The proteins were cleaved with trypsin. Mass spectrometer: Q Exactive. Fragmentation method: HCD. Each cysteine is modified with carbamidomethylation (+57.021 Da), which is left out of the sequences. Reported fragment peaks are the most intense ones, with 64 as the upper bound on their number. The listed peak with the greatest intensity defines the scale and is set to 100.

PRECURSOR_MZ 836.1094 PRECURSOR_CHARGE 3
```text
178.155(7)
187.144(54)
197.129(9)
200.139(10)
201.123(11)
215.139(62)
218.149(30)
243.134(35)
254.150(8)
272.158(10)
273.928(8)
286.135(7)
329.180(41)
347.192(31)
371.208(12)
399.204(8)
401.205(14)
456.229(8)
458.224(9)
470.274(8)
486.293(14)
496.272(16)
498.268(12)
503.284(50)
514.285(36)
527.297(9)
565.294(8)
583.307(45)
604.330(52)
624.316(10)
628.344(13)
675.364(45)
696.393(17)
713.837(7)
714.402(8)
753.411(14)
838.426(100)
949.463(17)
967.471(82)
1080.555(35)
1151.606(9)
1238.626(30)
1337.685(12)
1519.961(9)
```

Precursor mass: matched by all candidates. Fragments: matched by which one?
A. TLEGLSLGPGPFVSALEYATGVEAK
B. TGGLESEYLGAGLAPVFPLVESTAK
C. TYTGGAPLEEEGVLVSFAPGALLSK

It is A, TLEGLSLGPGPFVSALEYATGVEAK. Matched b and y ions: 14 for A, 4 for B and 0 for C.

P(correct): 99%
Annotation:
y2: 218.149
y3: 347.192
y5: 503.284
y6: 604.330
y7: 675.364
y8: 838.426
y9: 967.471
y10: 1080.555
y12: 1238.626
y13: 1337.685
b2: 215.139
b4: 401.205
b5: 514.285
b7: 714.402
y2-18: 200.139
y2-17: 201.123
y3-18: 329.180
y9-18: 949.463
b2-18: 197.129
b5-18: 496.272
b6-18: 583.307
b7-18: 696.393
b8-18: 753.411
a2: 187.144
a5: 486.293
int. LE: 243.134
int. SAL-18: 254.150
int. SAL: 272.158
int. PGPF: 399.204
int. PGPFV: 498.268